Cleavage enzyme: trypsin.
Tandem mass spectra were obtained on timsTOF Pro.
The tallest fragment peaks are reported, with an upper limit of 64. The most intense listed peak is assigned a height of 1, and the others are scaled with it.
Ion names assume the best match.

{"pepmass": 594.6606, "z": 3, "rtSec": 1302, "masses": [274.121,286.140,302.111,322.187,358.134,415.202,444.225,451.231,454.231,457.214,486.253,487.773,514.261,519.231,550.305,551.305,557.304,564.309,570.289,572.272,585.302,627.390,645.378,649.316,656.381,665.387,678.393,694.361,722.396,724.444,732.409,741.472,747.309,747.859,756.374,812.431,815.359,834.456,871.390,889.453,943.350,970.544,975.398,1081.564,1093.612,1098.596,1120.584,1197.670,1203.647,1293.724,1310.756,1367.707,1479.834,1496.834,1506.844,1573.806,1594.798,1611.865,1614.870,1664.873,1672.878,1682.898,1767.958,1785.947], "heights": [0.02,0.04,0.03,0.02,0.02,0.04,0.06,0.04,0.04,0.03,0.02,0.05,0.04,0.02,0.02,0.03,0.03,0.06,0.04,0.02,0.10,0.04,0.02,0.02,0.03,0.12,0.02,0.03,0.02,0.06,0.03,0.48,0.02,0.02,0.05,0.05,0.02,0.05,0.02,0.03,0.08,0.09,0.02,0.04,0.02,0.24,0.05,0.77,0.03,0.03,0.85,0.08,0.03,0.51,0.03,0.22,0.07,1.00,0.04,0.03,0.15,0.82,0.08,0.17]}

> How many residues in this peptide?
15 amino acid residues.

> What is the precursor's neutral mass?
That works out to 1780.960 Da: (m/z − 1.00728) × 3.

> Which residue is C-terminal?
That is arginine (R).

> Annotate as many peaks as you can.
274.121 DW-CO internal | 286.140 b3 | 302.111 DW internal | 358.134 QND internal | 585.302 b5 | 627.390 y5-NH3 | 724.444 y6-NH3 | 741.472 y6 | 812.431 b7 | 970.544 y8 | 1098.596 y9 | 1197.670 y10 | 1293.724 y11-NH3 | 1310.756 y11 | 1496.834 y12 | 1611.865 y13 | 1664.873 y14-H2O | 1682.898 y14

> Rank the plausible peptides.
1. VADWLVQNDPSLLRR: 0.99

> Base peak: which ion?
m/z 1611.865 = y13; the last 13 residues (DWLVQNDPSLLRR), charge 1+.

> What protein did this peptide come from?
Centrosomal protein of 170 kDa protein B (Cep170b, Q80U49), residues 314 to 328.